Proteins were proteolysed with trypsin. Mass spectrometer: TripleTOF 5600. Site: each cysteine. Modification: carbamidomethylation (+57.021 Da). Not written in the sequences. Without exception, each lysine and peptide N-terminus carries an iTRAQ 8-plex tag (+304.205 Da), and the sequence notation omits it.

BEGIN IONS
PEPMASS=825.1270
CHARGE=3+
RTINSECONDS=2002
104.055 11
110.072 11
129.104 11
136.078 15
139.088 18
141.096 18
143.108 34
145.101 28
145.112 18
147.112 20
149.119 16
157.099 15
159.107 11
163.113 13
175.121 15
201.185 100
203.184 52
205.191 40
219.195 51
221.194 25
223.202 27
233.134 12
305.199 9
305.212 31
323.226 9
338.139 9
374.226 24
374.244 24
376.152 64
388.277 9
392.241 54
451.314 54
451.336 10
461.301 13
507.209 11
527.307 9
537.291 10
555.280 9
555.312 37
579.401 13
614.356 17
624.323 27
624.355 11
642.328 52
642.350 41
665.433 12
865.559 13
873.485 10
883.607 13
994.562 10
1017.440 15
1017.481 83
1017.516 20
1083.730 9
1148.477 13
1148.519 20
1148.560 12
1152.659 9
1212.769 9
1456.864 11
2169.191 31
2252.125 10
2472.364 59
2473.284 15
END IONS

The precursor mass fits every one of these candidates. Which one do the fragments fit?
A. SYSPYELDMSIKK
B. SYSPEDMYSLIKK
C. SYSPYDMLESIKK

Candidate C. Count the b and y ions that match: 6 for A, 5 for B and 9 for C.

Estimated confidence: 0.99
Peak labels:
m/z 1017.481: b6
m/z 451.314: y1
m/z 392.241: b1
m/z 642.350: b3
m/z 555.312: b2
m/z 305.212: whole tag
m/z 624.323: b3-H2O
m/z 1148.519: b7
m/z 614.356: a3
m/z 136.078: Imm-Y
m/z 883.607: y2
m/z 104.055: Imm-M
m/z 537.291: b2-H2O
m/z 527.307: a2
m/z 1083.730: y4
m/z 1212.769: y5